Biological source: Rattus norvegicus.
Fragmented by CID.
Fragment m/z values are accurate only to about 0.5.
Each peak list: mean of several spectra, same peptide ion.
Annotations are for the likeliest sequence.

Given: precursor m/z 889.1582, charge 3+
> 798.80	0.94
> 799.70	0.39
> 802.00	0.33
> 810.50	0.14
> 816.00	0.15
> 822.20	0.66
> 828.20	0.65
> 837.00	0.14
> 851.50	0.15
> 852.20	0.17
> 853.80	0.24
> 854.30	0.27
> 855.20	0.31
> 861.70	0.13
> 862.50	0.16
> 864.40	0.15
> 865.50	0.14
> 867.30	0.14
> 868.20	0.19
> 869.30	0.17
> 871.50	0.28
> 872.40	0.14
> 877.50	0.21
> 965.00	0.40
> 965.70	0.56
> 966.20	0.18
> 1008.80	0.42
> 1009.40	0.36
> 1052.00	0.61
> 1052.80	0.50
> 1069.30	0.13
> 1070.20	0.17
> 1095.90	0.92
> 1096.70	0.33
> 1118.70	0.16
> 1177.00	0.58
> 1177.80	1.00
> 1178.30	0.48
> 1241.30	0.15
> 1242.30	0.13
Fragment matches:
* 798.80 = y13++
* 855.20 = y14++
* 965.00 = y16++
* 1008.80 = y17++
* 1052.00 = y18++
* 1095.90 = y19++
* 1177.00 = y20++
* 1241.30 = y21++
Putative peptide: ALQYSSSYGIPELLSWLKQLQIK [probable, 90%]
Explained intensity: 32% | Cleavages seen: 8 of 22 | Protein: Kynurenine/alpha-aminoadipate aminotransferase, mitochondrial (Aadat, Q64602) | Species: Rattus norvegicus | Order taken from the database: A1-L2, Y8-G9, P11-K23